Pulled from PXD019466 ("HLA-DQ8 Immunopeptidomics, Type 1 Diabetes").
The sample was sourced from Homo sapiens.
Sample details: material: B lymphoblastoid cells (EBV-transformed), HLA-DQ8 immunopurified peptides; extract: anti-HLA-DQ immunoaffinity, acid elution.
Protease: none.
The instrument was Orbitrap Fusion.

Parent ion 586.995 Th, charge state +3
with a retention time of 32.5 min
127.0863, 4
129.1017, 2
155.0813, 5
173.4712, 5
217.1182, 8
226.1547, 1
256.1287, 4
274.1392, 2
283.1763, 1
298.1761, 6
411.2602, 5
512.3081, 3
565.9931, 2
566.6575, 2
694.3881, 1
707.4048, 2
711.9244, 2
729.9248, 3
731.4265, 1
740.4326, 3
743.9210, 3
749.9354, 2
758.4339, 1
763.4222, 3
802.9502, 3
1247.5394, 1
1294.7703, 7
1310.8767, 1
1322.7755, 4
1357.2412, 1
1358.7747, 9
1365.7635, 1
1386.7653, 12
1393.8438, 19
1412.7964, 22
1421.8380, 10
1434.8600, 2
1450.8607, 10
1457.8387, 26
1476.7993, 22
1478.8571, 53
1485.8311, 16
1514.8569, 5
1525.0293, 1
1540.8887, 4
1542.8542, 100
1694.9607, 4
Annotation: 217.12 -> y2; 274.14 -> y3; 1476.80 -> y13; 802.95 -> y14++; 155.08 -> b2; 283.18 -> b3; 1386.77 -> b12; 1485.83 -> b13; 1542.85 -> b14; 256.13 -> y3-H2O; 1412.80 -> y13-CH4SO; 1540.89 -> y14-CH4SO; 1322.78 -> b12-CH4SO; 1421.84 -> b13-CH4SO; 1478.86 -> b14-CH4SO; 763.42 -> b14-NH3++; 127.09 -> a2; 1358.77 -> a12; 1457.84 -> a13; 1514.86 -> a14; 226.15 -> int(PK)
Potential peptides: {"GPKPLFRRM[+15.9949]SSLVGPT": "good"}
Chemical formula: C78H131N23O21S; Matched intensity: 77%; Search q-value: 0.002; Protein: B-lymphocyte antigen CD20 (MS4A1, P11836); Residues: 26-41; Measured neutral mass: 1757.963 Da